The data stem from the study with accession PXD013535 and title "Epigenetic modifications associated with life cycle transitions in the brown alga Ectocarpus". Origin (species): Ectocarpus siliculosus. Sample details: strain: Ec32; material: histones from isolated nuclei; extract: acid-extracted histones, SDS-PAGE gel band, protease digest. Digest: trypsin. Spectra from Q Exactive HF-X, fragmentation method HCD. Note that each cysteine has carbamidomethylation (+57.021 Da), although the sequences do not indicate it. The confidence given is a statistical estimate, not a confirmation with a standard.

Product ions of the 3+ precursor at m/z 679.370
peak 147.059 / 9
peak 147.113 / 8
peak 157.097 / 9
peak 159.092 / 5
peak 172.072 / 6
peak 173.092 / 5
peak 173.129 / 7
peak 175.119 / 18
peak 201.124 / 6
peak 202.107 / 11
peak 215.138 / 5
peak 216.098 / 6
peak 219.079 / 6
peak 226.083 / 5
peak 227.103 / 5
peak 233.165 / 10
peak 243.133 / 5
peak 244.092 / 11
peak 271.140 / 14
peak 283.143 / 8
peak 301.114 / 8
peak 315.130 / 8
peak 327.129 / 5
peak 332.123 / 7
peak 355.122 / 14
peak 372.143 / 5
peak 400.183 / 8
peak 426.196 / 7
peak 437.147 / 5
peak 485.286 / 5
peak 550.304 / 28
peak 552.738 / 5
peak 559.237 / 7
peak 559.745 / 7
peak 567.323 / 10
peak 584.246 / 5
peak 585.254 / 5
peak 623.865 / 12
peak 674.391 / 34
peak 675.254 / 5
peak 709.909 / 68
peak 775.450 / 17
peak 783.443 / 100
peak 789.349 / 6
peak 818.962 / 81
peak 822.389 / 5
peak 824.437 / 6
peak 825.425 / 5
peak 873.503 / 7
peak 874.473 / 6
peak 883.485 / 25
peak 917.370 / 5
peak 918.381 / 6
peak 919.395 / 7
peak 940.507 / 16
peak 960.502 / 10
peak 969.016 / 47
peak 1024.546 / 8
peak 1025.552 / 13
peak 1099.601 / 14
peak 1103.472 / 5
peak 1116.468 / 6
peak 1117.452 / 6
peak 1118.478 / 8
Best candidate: VGNEAFATLTTRPGVSIFR
Probability: 0.99
Other possibilities: none
Calculated mass: 2035.0851 Da
Taxon: Ectocarpus siliculosus
Neutral mass: 2035.088 Da
Order taken from the database: T10-R12, P13-F18
Interpreted peaks: y1 175.12; y7 775.45; y10²⁺ 567.32; y11²⁺ 623.87; y12²⁺ 674.39; y13²⁺ 709.91; y14²⁺ 783.44; y15²⁺ 818.96; y16²⁺ 883.49; y17²⁺ 940.51; y18²⁺ 969.02; b2 157.10; b3 271.14; b4 400.18; y16-H2O²⁺ 874.47; y18-NH3²⁺ 960.50; int(GN) 172.07; int(AT) 173.09; int(SI-CO) 173.13; int(SI) 201.12; int(TL) 215.14; int(NE-CO) 216.10; int(NE-H2O) 226.08; int(NE) 244.09; int(GNE) 301.11; int(NEA) 315.13